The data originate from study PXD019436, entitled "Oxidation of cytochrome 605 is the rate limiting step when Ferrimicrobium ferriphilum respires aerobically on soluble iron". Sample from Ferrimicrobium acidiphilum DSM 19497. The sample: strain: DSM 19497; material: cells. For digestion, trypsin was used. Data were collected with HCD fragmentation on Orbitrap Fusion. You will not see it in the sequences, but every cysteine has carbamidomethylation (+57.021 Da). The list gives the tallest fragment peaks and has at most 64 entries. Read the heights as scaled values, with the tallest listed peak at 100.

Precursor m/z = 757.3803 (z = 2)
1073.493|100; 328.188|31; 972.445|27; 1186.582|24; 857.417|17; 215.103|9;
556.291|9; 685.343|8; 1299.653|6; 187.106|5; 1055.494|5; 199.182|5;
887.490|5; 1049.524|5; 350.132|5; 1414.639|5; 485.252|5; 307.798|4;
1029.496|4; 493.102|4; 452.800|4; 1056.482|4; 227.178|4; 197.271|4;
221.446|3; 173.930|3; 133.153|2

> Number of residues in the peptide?
Length: 13 residues.

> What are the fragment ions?
485.252 is y(3); 556.291 is y(4); 857.417 is y(7); 972.445 is y(8); 1073.493 is y(9); 1186.582 is y(10); 1299.653 is y(11); 215.103 is b(2); 328.188 is b(3); 187.106 is a(2); 199.182 is int LI-CO; 227.178 is int LI

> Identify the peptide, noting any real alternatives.
VDLITDTAEAFYR
How sure: 99%

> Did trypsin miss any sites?
There are none.

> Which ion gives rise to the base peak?
m/z 1073.493 is identified as y(9), representing the last 9 residues (TDTAEAFYR), charge 1+.

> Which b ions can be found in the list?
b2 and b3.